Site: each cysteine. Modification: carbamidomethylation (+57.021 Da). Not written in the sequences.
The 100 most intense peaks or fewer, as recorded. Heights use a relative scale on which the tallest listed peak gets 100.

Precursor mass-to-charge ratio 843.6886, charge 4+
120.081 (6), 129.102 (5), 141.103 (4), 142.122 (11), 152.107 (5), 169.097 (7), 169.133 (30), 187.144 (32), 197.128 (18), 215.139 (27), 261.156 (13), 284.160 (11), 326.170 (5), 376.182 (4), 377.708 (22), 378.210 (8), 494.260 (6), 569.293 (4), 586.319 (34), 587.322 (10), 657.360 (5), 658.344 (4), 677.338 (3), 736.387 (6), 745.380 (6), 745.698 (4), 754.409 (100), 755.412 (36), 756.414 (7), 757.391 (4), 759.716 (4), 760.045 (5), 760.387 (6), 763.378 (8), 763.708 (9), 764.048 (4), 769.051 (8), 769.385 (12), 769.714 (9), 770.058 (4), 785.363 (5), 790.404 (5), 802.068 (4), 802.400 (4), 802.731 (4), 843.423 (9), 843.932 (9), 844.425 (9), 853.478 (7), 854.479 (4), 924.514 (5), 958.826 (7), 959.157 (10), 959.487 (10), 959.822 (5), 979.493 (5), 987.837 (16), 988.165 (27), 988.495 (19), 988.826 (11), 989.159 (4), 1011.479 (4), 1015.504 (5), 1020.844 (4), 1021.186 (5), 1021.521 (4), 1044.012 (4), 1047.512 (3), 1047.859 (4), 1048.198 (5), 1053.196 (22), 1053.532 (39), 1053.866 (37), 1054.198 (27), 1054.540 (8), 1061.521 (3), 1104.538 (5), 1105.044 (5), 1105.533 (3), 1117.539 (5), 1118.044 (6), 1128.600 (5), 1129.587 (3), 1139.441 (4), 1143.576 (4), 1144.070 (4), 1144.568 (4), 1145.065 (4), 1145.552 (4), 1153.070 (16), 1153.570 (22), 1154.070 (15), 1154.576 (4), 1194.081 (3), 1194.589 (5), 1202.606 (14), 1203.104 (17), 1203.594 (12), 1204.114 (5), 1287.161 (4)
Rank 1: LTPVSPVQHQGATVNNTNKQEGFAVPAPLDNK [0.99]
Modified residues: none | Elemental formula: C147H235N43O48 | Precursor error: -0.5 ppm | Cleavages seen: 13 of 31 | Protein: DNA-binding protein RFX7 (RFX7, Q2KHR2) | Neutral mass: 3370.725 Da | Residues the ladder does not order: L1-T2, P6-N18, K19-E21, G22-F23, P28-L29, N31-K32
Assigned peaks: 120.081: immonium F, 129.102: y1-H2O, 141.103: internal-PA-CO, 169.097: internal-PA, 187.144: a2, 197.128: b2-H2O, 215.139: b2, 261.156: y2, 284.160: internal-PVS, 326.170: internal-PLD, 376.182: y3, 377.708: y7^2+, 378.210: y7^2+ isotope, 494.260: internal-PAPLD, 569.293: y5-NH3, 586.319: y5, 587.322: y5 isotope, 657.360: y6, 736.387: y7-H2O, 754.409: y7, 755.412: y7 isotope, 756.414: y7 2nd isotope, 757.391: y14^2+, 853.478: y8, 854.479: y8 isotope, 924.514: y9, 958.826: y27^3+, 959.157: y27^3+ isotope, 959.487: y27^3+ 2nd isotope, 959.822: y27^3+ 3rd isotope, 987.837: y28^3+, 988.165: y28^3+ isotope, 988.495: y28^3+ 2nd isotope, 988.826: y28^3+ 3rd isotope, 1020.844: y29^3+, 1021.186: y29^3+ isotope, 1021.521: y29^3+ 2nd isotope, 1053.196: y30^3+, 1053.532: y30^3+ isotope, 1053.866: y30^3+ 2nd isotope, 1054.198: y30^3+ 3rd isotope, 1128.600: y11

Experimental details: Source species: Homo sapiens. Conditions of this sample: strain: HEK293T; medium: DMEM with 10% fetal calf serum and 2 mM glutamine; method: Q Exactive, HCD, label-free. The proteins had been digested by trypsin. Fragmentation technique: HCD.